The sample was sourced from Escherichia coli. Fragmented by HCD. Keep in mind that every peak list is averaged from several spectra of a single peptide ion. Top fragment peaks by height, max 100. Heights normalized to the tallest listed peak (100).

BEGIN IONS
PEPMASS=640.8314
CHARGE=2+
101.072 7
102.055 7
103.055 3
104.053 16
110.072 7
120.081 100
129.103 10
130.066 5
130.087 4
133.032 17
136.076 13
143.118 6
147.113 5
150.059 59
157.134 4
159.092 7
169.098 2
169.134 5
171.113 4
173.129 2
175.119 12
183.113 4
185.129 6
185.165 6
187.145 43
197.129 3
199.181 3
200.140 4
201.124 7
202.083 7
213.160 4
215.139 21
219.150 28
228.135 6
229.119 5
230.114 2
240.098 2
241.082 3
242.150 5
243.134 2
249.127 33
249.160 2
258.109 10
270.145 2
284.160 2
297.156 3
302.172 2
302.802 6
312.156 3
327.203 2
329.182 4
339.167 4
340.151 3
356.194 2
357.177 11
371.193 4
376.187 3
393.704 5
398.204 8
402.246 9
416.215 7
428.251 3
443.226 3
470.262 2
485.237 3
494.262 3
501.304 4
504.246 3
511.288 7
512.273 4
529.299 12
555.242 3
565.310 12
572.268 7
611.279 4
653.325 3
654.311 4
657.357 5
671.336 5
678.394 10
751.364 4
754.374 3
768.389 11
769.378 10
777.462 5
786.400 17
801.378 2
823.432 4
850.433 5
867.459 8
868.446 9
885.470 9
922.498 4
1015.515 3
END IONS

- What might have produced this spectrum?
  * TLSNIQEVFVM	very strong, 99%

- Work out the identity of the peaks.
  101.07 (Q immonium), 102.06 (E immonium), 104.05 (M immonium), 120.08 (F immonium), 150.06 (y1), 173.13 (int LS-CO), 183.11 (int LS-H2O), 187.15 (a2), 197.13 (b2-H2O), 200.14 (int NI-CO), 201.12 (int LS), 202.08 (int SN), 215.14 (b2), 228.14 (int NI), 229.12 (int EV), 230.11 (int QE-CO), 240.10 (int QE-H2O), 242.15 (int IQ), 249.13 (y2), 258.11 (int QE), 284.16 (b3-H2O), 302.17 (b3), 339.17 (int QEV-H2O), 356.19 (int NIQ), 357.18 (int QEV), 371.19 (int IQE), 376.19 (int EVF), 398.20 (b4-H2O), 416.22 (b4), 428.25 (int LSNI), 443.23 (int SNIQ), 470.26 (int IQEV), 485.24 (int NIQE), 501.30 (a5), 504.25 (int QEVF), 511.29 (b5-H2O), 512.27 (b5-NH3), 529.30 (b5), 657.36 (b6), 768.39 (b7-H2O), 769.38 (b7-NH3), 786.40 (b7), 867.46 (b8-H2O), 868.45 (b8-NH3), 885.47 (b8), 1015.52 (b9-NH3)

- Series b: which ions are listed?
  b2, b3, b4, b5, b6, b7 and b8.

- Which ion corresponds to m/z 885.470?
  What appears at m/z 885.470 is b8, namely the first 8 residues (TLSNIQEV), charge 1+.

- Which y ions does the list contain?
  y1 and y2.